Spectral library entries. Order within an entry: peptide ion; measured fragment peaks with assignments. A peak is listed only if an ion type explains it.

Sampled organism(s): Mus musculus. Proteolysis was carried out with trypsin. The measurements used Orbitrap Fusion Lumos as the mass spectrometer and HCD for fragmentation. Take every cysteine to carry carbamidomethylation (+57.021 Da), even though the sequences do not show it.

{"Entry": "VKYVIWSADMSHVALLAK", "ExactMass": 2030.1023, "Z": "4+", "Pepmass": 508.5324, "masses": [159.076, 159.091, 200.139, 201.123, 218.150, 219.080, 228.170, 235.144, 263.139, 274.103, 274.118, 331.233, 376.244, 391.233, 419.762, 485.280, 490.303, 504.319, 515.354, 542.794, 575.391, 578.314, 603.386, 614.423, 621.829, 706.360, 714.866, 751.486, 838.515, 1155.621], "heights": [8, 100, 8, 76, 26, 8, 12, 18, 16, 21, 8, 13, 14, 13, 11, 10, 32, 18, 19, 36, 8, 43, 23, 24, 69, 7, 15, 13, 23, 9], "annotation": ["internal-SA", "imm. W", "y2-H2O", "y2-NH3", "y2", "internal-MS", "b2", "internal-YV-CO", "internal-YV", "internal-SAD", "internal-WS", "y3", "y7^2+", "b3", "y8^2+", "y9^2+", "b4", "internal-KYVI", "y5", "y10^2+", "a5", "y11^2+", "b5", "y6", "y12^2+", "y13-NH3^2+", "y13^2+", "y7", "y8", "y11"]}
Chance of being right: 0.99

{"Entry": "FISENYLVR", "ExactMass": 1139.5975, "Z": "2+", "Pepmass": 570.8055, "masses": [120.081, 136.075, 175.119, 233.165, 261.160, 274.187, 550.334, 664.380, 793.418, 880.452, 993.540], "heights": [33, 19, 8, 49, 8, 4, 5, 9, 9, 100, 5], "annotation": ["imm. F", "imm. Y", "y1", "a2", "b2", "y2", "y4", "y5", "y6", "y7", "y8"]}
Chance of being right: 0.99

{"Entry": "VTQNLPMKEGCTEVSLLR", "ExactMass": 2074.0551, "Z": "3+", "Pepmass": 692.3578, "masses": [173.128, 175.119, 183.112, 187.108, 201.123, 230.113, 240.135, 243.109, 258.145, 311.172, 329.180, 344.156, 357.195, 401.286, 443.225, 457.240, 486.236, 488.319, 539.284, 556.308, 587.388, 646.337, 711.856, 716.428, 751.378, 760.383, 816.925, 817.485, 873.945, 928.971, 929.466, 937.978, 938.474, 977.512, 979.984, 988.497, 1034.530, 1163.568, 1291.665, 1519.753], "heights": [11, 4, 7, 3, 11, 10, 3, 7, 5, 8, 3, 4, 7, 3, 6, 6, 6, 15, 3, 9, 18, 18, 6, 10, 6, 100, 16, 8, 22, 4, 11, 6, 8, 7, 6, 7, 23, 23, 8, 10], "annotation": ["a2", "y1", "b2-H2O", "internal-VS", "b2", "internal-TQ", "internal-KE-H2O", "internal-QN", "internal-KE", "b3-H2O", "b3", "internal-TQN", "internal-PMK", "y3", "b4", "internal-TQNL", "internal-PMKE", "y4", "b5-NH3", "b5", "y5", "y11^2+", "y12^2+", "y6", "y13-H2O^2+", "y13^2+", "y14^2+", "y7", "y15^2+", "y16-H2O^2+", "y16-NH3^2+", "y16^2+", "y16^2+ 13C", "y8", "y17-NH3^2+", "y17^2+", "y9", "y10", "y11", "y13"]}
Chance of being right: 0.99